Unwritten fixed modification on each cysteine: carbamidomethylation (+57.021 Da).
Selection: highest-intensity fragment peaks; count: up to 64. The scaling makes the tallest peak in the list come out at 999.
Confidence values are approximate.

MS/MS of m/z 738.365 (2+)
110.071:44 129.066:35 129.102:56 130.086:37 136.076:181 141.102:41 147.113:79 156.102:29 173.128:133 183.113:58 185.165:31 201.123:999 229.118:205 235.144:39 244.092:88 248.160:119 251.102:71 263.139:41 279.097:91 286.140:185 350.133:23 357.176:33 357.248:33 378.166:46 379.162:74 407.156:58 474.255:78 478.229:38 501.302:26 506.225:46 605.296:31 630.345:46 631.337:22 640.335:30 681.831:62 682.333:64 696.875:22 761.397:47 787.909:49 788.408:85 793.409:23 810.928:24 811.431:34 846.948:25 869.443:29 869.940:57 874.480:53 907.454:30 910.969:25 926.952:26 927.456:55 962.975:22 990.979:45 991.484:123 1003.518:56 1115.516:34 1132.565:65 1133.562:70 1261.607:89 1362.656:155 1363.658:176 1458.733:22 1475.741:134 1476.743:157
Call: LTEEELRMPETK [strong]
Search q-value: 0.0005
Species: Mus musculus
Cleavage: one end was not made by the enzyme
Order not shown by the fragments: P9-E10
Peak identities: y11 iso1 1363.658 | precursor iso1 1476.743 | y11 1362.656 | precursor 1475.741 | y2 248.160 | y10 1261.607 | y1 147.113 | y4 474.255 | y9 iso1 1133.562 | y9 1132.565 | y11++ iso1 682.333 | y11++ 681.831 | y8 1003.518 | y1-H2O 129.102 | y7 874.480 | y6 761.397 | y1-NH3 130.086 | y5 605.296

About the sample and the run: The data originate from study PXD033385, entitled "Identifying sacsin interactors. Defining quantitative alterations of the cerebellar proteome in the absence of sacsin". The study covers Homo sapiens and Mus musculus. Experimental condition: strain: C57BL/6; material: cerebellum; genotype: wild type; extract: whole tissue lysate (8 M urea); method: Orbitrap Exploris 480. Cleavage enzyme: trypsin. Fragmented by HCD.